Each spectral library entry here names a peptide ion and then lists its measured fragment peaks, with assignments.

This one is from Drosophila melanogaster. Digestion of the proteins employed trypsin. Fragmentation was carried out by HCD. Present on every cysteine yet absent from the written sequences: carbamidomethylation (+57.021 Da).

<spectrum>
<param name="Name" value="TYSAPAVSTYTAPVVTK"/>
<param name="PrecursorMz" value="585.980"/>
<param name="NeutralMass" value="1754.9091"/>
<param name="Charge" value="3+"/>
<mass_to_charge>110.072 120.082 129.103 130.087 136.076 141.103 143.118 147.113 169.098 169.134 171.114 171.150 175.120 183.114 186.124 192.103 197.130 199.145 200.140 210.249 211.109 226.156 228.135 237.124 244.167 248.162 265.119 268.167 277.156 296.198 303.390 309.156 310.177 314.172 327.168 347.229 385.210 405.178 408.224 426.237 468.282 543.353 561.320 569.333 573.271 591.281 614.391 674.349 690.361 692.366 715.439 787.435 853.427 854.430 855.431 858.473 878.503 898.501 942.465 973.498 1030.562 1048.574 1056.507 1066.580</mass_to_charge>
<intensity>8 12 36 12 82 13 9 15 30 7 9 41 14 12 7 7 10 16 8 63 12 8 23 100 33 13 24 17 7 8 11 7 20 9 8 13 9 9 7 9 7 42 14 7 7 9 21 28 17 12 46 14 7 7 14 11 19 8 34 35 11 8 13 7</intensity>
<label>"" "" "y1-H2O" "y1-NH3" "immonium Y" "" "" "y1" "" "" "" "" "" "" "" "" "" "" "" "" "" "" "" "a2" "" "y2" "b2" "internal-PAV" "" "internal-PVV" "" "" "" "" "internal-SAPA" "y3" "" "b4-H2O" "" "" "" "y5" "" "" "b6-H2O" "b6" "y6" "" "" "" "y7" "" "" "" "" "" "y8" "" "" "" "" "y10-H2O" "" "y10"</label>
</spectrum>
How sure: 99%

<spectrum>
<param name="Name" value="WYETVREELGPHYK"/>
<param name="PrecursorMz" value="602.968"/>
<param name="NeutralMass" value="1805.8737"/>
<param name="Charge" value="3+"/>
<mass_to_charge>104.054 110.072 120.082 129.103 130.066 130.087 132.081 136.076 147.114 156.082 159.092 170.061 172.116 175.120 187.087 199.181 201.124 207.125 209.778 210.080 217.138 229.119 235.109 245.133 250.124 260.107 263.104 277.135 303.389 305.130 310.177 322.156 333.125 334.142 432.222 447.237 544.290 545.305 560.795 574.791 597.292 601.312 642.326 656.322 664.855 674.348 714.398 720.371 729.376 731.371 744.355 799.483 801.903 810.908 829.897 846.399 870.522 914.463 941.565 959.484 1076.473 1077.526 1148.572 1311.640</mass_to_charge>
<intensity>10 11 7 17 21 8 18 15 15 4 56 52 23 8 4 4 4 4 23 3 100 4 28 31 5 6 23 6 4 29 16 26 9 13 4 5 7 9 5 8 4 9 9 8 13 4 8 12 38 29 4 10 4 36 4 37 11 4 5 65 4 6 4 4</intensity>
<label>"" "immonium H" "" "y1-H2O" "" "y1-NH3" "" "immonium Y" "y1" "" "immonium W" "" "" "" "" "" "" "" "" "" "" "" "" "" "" "" "" "" "" "" "y2" "a2" "" "" "" "y3" "y4" "" "" "" "p-NH3 3+" "y5" "" "" "y11 2+" "" "y6" "y12-H2O 2+" "y12 2+" "" "" "" "y13-H2O 2+" "y13 2+" "" "" "" "" "" "" "b8-NH3" "" "" ""</label>
</spectrum>
How sure: 99%